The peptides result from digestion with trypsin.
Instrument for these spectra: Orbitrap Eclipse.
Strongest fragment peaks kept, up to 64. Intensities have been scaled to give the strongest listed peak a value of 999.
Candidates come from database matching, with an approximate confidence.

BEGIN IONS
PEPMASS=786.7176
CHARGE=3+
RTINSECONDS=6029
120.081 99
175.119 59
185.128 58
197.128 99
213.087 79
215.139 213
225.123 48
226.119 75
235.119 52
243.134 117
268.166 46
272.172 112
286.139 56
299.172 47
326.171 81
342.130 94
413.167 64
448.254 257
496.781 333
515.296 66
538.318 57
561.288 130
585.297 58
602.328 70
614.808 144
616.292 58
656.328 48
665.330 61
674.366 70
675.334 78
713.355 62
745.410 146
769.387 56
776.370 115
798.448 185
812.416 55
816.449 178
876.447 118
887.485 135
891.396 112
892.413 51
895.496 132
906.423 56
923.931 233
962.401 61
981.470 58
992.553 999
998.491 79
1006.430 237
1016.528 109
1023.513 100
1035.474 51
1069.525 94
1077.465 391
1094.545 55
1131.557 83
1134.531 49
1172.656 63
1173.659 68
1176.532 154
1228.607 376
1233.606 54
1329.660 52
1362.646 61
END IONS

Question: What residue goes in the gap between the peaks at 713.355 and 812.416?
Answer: Gap of 99.061 observed, consistent with residue mass 99.068 for valine (V).

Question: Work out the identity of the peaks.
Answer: y2 +RP = 272.172, y5 +GSV = 515.296, y6 +C[Carbamidomethyl] = 675.334, y7 +T = 776.370, y8 +D = 891.396, y9 +D = 1006.430, y10 +A = 1077.465, y11 +V = 1176.532, b7 = 585.297, b9 +GA = 713.355, b10 +V = 812.416, b12 +AD = 998.491, b13 +A = 1069.525, b12-17 = 981.470, int. VAD = 286.139, int. AGLG = 299.172

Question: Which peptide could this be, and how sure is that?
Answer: ASNAAGLGAVADALVADDTC[Carbamidomethyl]GSVRP - 99%
Likely interfering peptide: IAAGVYETAFAATVPPPVIEANR (3+), giving y1 = 175.119, b2 = 185.128, y5 = 602.328, y7 = 798.448, b9 = 876.447, y8 = 895.496, y9 = 992.553, b10 = 1023.513, b11 = 1094.545